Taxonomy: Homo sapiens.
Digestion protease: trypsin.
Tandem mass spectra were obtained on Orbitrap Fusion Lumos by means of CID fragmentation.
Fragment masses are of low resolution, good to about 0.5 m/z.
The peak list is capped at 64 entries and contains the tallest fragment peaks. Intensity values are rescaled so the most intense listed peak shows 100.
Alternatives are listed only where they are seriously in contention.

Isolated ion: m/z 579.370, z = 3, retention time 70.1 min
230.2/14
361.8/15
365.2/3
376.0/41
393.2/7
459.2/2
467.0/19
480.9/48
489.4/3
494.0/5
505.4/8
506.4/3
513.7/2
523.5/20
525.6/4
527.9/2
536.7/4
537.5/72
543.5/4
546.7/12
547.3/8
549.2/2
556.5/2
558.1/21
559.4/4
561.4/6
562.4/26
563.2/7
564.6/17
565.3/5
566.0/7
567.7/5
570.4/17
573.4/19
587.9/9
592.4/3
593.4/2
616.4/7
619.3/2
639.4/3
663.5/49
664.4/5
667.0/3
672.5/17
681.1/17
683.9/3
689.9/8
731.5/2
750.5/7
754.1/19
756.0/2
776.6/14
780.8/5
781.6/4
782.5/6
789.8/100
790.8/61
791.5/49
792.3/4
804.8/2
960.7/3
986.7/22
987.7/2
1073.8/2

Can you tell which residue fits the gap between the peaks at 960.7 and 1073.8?
The spacing of 113.1 matches leucine or isoleucine (L/I), whose residue mass is 113.1.

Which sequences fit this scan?
[TMT6plex]-YK[TMT6plex]PLITGEK[TMT6plex]
Certainty: 99%

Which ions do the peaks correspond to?
y2 (505.4); y3 (562.4); y4 (663.5); y5 (776.6); y7 (986.7); y7 2+ (494.0); b1 (393.2); b2 (750.5); b2 2+ (376.0); b4 (960.7); b4 2+ (480.9); b5 (1073.8); b5 2+ (537.5); b6 2+ (587.9); b7 2+ (616.4); b8 2+ (681.1); a1 (365.2); precursor-H2O 3+ (573.4); y2 isotope (506.4); y3 isotope (563.2); y4 isotope (664.4); y7 isotope (987.7)